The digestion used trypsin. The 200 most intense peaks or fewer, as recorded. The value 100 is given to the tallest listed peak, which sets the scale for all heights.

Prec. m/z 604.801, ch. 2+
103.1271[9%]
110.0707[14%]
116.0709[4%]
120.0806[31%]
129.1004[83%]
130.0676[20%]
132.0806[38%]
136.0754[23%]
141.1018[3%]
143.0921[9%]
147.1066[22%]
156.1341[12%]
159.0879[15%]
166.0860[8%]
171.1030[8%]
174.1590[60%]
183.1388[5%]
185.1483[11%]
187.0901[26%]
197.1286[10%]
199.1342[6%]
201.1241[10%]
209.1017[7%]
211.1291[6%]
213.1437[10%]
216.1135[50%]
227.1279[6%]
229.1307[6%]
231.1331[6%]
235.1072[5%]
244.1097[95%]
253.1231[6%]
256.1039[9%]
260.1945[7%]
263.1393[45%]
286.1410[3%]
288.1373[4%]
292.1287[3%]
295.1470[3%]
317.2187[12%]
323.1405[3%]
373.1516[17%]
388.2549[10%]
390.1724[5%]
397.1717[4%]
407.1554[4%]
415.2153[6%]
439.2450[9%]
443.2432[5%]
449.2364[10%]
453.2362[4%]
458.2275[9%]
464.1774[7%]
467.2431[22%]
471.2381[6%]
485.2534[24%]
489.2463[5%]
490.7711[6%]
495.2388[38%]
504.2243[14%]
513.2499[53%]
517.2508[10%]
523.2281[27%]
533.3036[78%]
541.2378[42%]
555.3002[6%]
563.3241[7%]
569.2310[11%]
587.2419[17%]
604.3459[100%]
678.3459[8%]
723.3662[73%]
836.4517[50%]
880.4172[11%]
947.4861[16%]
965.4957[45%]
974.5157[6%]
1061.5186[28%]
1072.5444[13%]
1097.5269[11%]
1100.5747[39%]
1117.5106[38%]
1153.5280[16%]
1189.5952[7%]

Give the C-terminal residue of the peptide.
Lysine (K).

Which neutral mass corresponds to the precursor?
The calculation (m/z − 1.00728) × 2 returns 1207.587 Da.

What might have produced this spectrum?
  GWEIGDYAGIK: 99%

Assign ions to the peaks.
244.11 b2+; 723.37 y7+; 836.45 y8+; 216.11 a2+; 965.50 y9+; 136.08 Y immonium; 373.15 b3+; 947.49 y9-H2O+; 317.22 y3+; 388.25 y4+; 260.19 y2+; 407.16 int. GDYA; 292.13 int. YAG; 286.14 int. IGD

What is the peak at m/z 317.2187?
m/z 317.2187, ion y3+, the last 3 residues (GIK), charge 1+.

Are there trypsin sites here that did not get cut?
None were missed.